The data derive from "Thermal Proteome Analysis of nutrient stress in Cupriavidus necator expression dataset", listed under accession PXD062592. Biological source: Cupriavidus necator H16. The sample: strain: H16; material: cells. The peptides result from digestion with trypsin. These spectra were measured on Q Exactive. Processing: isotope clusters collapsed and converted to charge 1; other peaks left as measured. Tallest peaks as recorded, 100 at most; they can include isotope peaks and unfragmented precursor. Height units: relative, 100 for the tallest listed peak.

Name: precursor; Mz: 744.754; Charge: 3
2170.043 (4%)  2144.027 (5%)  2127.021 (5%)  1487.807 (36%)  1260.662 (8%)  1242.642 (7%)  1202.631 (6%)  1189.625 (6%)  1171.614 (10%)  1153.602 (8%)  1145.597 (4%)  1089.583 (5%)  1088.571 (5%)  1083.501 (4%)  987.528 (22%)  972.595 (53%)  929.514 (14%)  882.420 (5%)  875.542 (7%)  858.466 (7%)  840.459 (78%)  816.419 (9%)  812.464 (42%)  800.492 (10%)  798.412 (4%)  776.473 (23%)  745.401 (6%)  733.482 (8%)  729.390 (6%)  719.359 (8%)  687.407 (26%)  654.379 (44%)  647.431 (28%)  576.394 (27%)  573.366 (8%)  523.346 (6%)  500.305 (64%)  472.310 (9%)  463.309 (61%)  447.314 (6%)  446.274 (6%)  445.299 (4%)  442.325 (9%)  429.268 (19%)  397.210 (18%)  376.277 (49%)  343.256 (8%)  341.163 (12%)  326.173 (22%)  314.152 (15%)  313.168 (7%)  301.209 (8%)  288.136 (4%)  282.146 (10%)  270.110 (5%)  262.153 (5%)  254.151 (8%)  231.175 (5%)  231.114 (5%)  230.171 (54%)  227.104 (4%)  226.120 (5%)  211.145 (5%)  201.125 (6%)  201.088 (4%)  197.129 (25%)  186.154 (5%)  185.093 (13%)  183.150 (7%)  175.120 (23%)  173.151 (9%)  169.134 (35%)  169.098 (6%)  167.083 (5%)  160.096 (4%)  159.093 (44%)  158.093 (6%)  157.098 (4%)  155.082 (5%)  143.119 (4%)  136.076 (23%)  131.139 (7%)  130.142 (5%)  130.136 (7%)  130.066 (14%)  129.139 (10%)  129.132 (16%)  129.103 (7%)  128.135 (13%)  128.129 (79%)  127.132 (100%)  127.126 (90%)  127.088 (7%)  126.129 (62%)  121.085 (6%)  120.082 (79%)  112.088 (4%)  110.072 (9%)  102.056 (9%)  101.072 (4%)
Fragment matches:
376.277: y1 +K(tmt)
463.309: y2 +S
576.394: y3 +I
647.431: y4 +A
776.473: y5 +E
875.542: y6 +V
972.595: y7 +P
301.209: b1 +(tmt)-A
429.268: b2 +Q
500.305: b3 +A
654.379: b5 +PG
840.459: b6 +W
987.528: b7 +F
1088.571: b8 +T
1189.625: b9 +T
1260.662: b10 +A
445.299: y2-H2O
858.466: y14-NH3²⁺
1171.614: b9-H2O
1242.642: b10-H2O
472.310: a3
812.464: a6
127.088: internal-PG-CO
155.082: internal-PG
169.098: internal-AP
169.134: internal-PV-CO
197.129: internal-PV
201.088: internal-EA
201.125: internal-IS
226.120: internal-APG
326.173: internal-PVE
341.163: internal-PGW
397.210: internal-APVE
101.072: immonium Q
102.056: immonium E
120.082: immonium F
159.093: immonium W
230.171: intact tag
126.129: tag reporter
127.126: tag reporter
127.132: tag reporter
128.129: tag reporter
128.135: tag reporter
129.132: tag reporter
129.139: tag reporter
130.136: tag reporter
130.142: tag reporter
131.139: tag reporter
121.085: immonium F 13C
160.096: immonium W 13C
231.175: intact tag 13C
1089.583: b8 13C
What it could be:
1) (tmt)-AQAPGWFTTAPVEAISK(tmt) | high, 99%
Calculated mass: 2231.2356 Da; Intensity explained: 76%; Bond coverage: 15 of 16; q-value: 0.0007; From protein: Acetyl-CoA C-acyltransferase (H16_A0170, Q0KF99); Position in protein: 282-298; Termini: one end was not made by the enzyme; Residues the ladder does not order: P4-G5